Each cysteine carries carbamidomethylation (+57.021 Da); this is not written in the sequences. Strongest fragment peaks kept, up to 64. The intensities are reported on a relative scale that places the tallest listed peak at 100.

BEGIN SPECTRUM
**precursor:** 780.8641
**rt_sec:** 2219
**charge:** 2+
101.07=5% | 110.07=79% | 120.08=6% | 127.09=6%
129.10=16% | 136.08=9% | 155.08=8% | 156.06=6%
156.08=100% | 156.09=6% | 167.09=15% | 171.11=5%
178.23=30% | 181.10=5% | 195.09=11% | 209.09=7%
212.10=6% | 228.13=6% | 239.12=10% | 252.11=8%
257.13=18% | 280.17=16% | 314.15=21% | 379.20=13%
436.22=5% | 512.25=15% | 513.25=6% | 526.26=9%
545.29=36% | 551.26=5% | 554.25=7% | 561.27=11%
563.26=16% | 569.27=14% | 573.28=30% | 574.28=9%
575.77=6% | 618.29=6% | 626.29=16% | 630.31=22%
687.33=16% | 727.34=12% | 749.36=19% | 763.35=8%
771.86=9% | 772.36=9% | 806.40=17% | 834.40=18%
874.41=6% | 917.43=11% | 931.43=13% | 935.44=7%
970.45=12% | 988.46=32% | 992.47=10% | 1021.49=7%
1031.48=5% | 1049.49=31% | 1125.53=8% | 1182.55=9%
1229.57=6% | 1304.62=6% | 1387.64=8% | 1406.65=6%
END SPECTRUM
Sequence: (pyro)-QPVAGHGGFTGGPTGTH
ID confidence: near certain, 99%
Mods: cyclisation to pyroglutamate on the N-terminus | Precursor mass error: +1.2 ppm | Share of listed intensity explained: 84% | Cleavages seen: 13 of 16 | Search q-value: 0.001 | Measured neutral mass: 1559.714 Da
Fragment assignments:
m/z 101.07: imm Q
m/z 110.07: imm H
m/z 120.08: imm F
m/z 127.09: internal GP-CO
m/z 155.08: internal GP
m/z 156.08: y1
m/z 167.09: internal GH-CO
m/z 171.11: internal VA
m/z 181.10: a2
m/z 195.09: internal GH
m/z 209.09: b2
m/z 212.10: internal GGP
m/z 228.13: internal VAG
m/z 239.12: y2-H2O
m/z 257.13: y2
m/z 280.17: a3
m/z 314.15: y3
m/z 379.20: b4
m/z 436.22: b5
m/z 512.25: y5
m/z 545.29: a6
m/z 551.26: y6-H2O
m/z 554.25: y12-H2O 2+
m/z 563.26: y12 2+
m/z 569.27: y6
m/z 573.28: b6
m/z 618.29: y14-H2O 2+
m/z 626.29: y7
m/z 630.31: b7
m/z 687.33: b8
m/z 727.34: y8
m/z 771.86: precursor-H2O 2+
m/z 772.36: precursor-NH3 2+
m/z 806.40: a9
m/z 834.40: b9
m/z 874.41: y9
m/z 917.43: b10-H2O
m/z 931.43: y10
m/z 935.44: b10
m/z 970.45: y11-H2O
m/z 988.46: y11
m/z 992.47: b11
m/z 1021.49: a12
m/z 1031.48: b12-H2O
m/z 1049.49: b12
m/z 1125.53: y12
m/z 1182.55: y13
m/z 1229.57: b14-H2O
m/z 1304.62: b15
m/z 1387.64: b16-H2O

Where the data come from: The study covers Hordeum vulgare subsp. vulgare and Komagataella phaffii. A protease was not used on the sample before the peptides were measured. Fragmentation by HCD; spectra measured on Orbitrap Fusion Lumos.